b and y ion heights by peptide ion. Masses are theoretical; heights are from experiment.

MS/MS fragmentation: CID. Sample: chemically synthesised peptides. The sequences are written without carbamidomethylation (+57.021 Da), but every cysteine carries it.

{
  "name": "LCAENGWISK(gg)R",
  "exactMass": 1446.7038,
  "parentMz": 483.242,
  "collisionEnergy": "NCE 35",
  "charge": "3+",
  "mz": [175.119,252.648,274.122,309.190,345.159,402.230,417.257,430.741,474.202,487.762,504.289,552.283,588.245,617.373,637.303,645.266,667.817,803.452,831.345,944.429],
  "h": [4,6,17,19,4,29,12,6,39,1,100,5,84,80,2,19,26,2,24,1],
  "label": ["y1","y3 2+","b2","y4 2+","b3","y5 2+","y2","y6 2+","b4","y7 2+","y3","y8 2+","b5","y4","b10 2+","b6","y10 2+","y5","b7","b8"]
}

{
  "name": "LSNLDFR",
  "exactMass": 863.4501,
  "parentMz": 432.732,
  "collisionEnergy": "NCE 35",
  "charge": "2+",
  "mz": [175.119,201.123,315.166,322.187,332.674,376.190,437.214,543.277,550.298,664.341,751.373],
  "h": [4,34,18,86,11,10,10,36,27,100,27],
  "label": ["y1","b2","b3","y2","y5 2+","y6 2+","y3","b5","y4","y5","y6"]
}

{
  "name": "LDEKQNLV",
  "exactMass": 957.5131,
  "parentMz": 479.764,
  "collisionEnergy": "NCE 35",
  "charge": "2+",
  "mz": [229.118,231.170,358.161,364.682,365.708,421.224,423.222,601.367,614.314,728.357,730.409,841.441,845.436],
  "h": [16,4,6,10,2,100,3,6,4,23,23,23,6],
  "label": ["b2","y2","b3","b6 2+","y6 2+","b7 2+","y7 2+","y5","b5","b6","y6","b7","y7"]
}

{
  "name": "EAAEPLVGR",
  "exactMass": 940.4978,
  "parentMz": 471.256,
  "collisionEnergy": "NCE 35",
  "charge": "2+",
  "mz": [201.087,232.140,271.176,331.209,335.698,371.216,401.167,444.293,541.346,670.388,710.372,741.425],
  "h": [21,23,9,7,2,2,6,2,100,4,1,5],
  "label": ["b2","y2","y5 2+","y3","y6 2+","y7 2+","b4","y4","y5","y6","b7","y7"]
}

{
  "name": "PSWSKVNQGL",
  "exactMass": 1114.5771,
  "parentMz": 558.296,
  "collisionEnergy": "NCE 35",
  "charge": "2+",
  "mz": [159.095,185.092,189.123,317.182,343.187,371.171,400.208,431.225,458.203,464.238,466.253,492.749,509.769,530.293,586.298,658.388,685.367,745.420,799.410,927.468,931.500,984.490,1018.532],
  "h": [6,22,7,7,2,16,8,28,36,25,27,69,6,26,24,32,40,71,18,8,100,6,40],
  "label": ["W immonium","b2","y2","y3","b6 2+","b3","b7 2+","y4","b4","b8 2+","y8 2+","b9 2+","y9 2+","y5","b5","y6","b6","y7","b7","b8","y8","b9","y9"]
}

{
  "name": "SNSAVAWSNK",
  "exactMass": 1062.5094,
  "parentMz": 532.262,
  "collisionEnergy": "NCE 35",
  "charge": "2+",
  "mz": [202.082,261.156,289.114,348.188,360.151,431.725,459.220,488.746,605.304,704.373,716.336,775.410,803.368,862.442,917.411],
  "h": [21,8,9,50,10,8,34,3,100,60,25,27,5,55,2],
  "label": ["b2","y2","b3","y3","b4","y8 2+","b5","y9 2+","y5","y6","b7","y7","b8","y8","b9"]
}

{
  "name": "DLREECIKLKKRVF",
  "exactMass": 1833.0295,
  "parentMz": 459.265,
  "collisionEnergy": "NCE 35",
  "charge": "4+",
  "mz": [166.086,229.118,275.179,322.156,385.219,386.538,395.769,402.171,421.256,429.236,440.932,471.934,514.262,516.358,522.761,535.980,549.351,556.991,573.675,579.303,596.373,643.305,660.895,677.446,790.530,803.335],
  "h": [3,3,3,3,4,3,3,3,7,3,8,6,11,30,1,100,11,18,4,4,14,13,3,4,4,1],
  "label": ["y1","b2","y4 2+","b5 2+","b3","b9 3+","y6 2+","b6 2+","y3","b10 3+","y10 3+","b11 3+","b4","y8 2+","b8 2+","y12 3+","y4","b13 3+","y13 3+","b9 2+","y9 2+","b5","y10 2+","y5","y6","b6"]
}